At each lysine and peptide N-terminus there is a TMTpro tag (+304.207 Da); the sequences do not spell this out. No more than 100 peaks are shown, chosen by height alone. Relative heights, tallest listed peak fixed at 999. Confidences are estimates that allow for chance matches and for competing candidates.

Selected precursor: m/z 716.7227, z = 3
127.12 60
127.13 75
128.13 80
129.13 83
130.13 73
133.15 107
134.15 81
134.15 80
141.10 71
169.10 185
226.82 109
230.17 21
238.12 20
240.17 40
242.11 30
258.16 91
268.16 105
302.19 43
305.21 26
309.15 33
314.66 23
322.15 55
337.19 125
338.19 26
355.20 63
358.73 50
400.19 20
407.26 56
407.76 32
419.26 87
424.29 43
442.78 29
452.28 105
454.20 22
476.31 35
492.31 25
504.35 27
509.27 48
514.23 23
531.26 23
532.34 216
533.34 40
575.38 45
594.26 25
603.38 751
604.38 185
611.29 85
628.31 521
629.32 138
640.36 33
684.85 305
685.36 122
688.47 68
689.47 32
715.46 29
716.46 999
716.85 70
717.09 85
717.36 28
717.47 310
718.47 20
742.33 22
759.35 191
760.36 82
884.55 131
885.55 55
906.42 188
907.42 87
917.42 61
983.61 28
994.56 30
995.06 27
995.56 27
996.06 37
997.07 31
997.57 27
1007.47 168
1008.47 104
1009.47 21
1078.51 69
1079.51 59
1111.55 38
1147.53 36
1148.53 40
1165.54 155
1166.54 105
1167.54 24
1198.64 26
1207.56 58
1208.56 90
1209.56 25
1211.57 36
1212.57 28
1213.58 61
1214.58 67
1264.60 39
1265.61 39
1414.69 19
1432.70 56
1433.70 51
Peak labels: {"531.26": "y4", "628.31": "y5", "314.66": "y5^2", "759.35": "y6", "906.42": "y7", "1007.47": "y8", "1078.51": "y9", "1165.54": "y10", "1264.60": "y11", "1432.70": "y13", "419.26": "b1", "532.34": "b2", "603.38": "b3", "884.55": "b6", "983.61": "b7", "400.19": "y3-NH3", "514.23": "y4-NH3", "611.29": "y5-NH3", "742.33": "y6-NH3", "1147.53": "y10-H2O", "1414.69": "y13-H2O", "504.35": "a2", "575.38": "a3", "141.10": "internal-PA-CO", "169.10": "internal-PA", "268.16": "internal-PAV", "355.20": "internal-PAVS", "454.20": "internal-PNNQ", "305.21": "cleaved tag", "127.12": "tag reporter", "127.13": "tag reporter", "128.13": "tag reporter", "129.13": "tag reporter", "130.13": "tag reporter", "133.15": "tag reporter", "134.15": "tag reporter", "134.15": "tag reporter", "533.34": "b2 M+1", "604.38": "b3 M+1", "629.32": "y5 M+1", "760.36": "y6 M+1", "885.55": "b6 M+1", "907.42": "y7 M+1", "1008.47": "y8 M+1", "1009.47": "y8 M+2", "1079.51": "y9 M+1", "1148.53": "y10-H2O M+1", "1166.54": "y10 M+1", "1167.54": "y10 M+2", "1265.61": "y11 M+1", "1433.70": "y13 M+1"}
Putative IDs:
  NLAIPAVSATFMPNNQR	0.99
PTMs: only the fixed ones | Formula: C88[13C]7H155N25[15N]2O27S | Calculated mass: 2147.1482 Da | Error: -0.9 ppm | Explained intensity: 57% | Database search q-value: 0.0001 | Taxon: Bdellovibrio bacteriovorus | Residues the ladder does not order: P5-A6, N14-R17

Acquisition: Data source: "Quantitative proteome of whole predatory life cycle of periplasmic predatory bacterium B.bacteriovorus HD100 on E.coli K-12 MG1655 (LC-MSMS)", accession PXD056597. The sample was taken from Bdellovibrio bacteriovorus HD100. Conditions of this sample: strain: HD100 and K-12 MG1655; material: cell pellet; genotype: wild type; medium: Ca/HEPES buffer. Digestion enzyme: trypsin. Instrument = Orbitrap Fusion Lumos.